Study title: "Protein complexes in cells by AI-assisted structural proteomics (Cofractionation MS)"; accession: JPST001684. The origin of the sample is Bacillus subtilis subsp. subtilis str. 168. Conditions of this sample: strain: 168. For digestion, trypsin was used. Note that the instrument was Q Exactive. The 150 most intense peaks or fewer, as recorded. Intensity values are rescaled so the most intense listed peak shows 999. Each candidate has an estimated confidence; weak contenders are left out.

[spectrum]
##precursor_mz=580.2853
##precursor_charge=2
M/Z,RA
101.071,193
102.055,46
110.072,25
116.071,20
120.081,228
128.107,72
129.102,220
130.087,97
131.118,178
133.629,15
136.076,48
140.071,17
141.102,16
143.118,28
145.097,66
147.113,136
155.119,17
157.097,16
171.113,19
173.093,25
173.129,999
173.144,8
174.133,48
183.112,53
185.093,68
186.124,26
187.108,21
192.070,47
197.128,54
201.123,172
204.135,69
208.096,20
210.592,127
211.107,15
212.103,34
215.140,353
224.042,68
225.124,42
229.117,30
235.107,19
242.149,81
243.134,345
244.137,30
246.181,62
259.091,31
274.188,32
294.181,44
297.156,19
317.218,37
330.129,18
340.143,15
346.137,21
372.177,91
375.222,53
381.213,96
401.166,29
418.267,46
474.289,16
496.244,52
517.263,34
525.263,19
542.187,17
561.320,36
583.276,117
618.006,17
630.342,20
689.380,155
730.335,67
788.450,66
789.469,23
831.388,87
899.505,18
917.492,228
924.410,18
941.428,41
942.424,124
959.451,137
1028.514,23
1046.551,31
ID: TVQTFSDSFK (confident, 99%)
Chemical formula: C52H78N12O18
Monoisotopic mass: 1158.5557 Da
Error: +0.3 ppm
Matched intensity: 48%
Bond coverage: 8 of 9
Species: Bacillus subtilis
Ion assignments:
101.071 Q immonium
120.081 F immonium
129.102 y1-H2O
130.087 y1-NH3
147.113 y1
173.129 a2
174.133 a2 isotope
183.112 b2-H2O
201.123 b2
235.107 internal FS
294.181 y2
381.213 y3
496.244 y4
583.276 y5
730.335 y6
831.388 y7
941.428 y8-H2O
942.424 y8-NH3
959.451 y8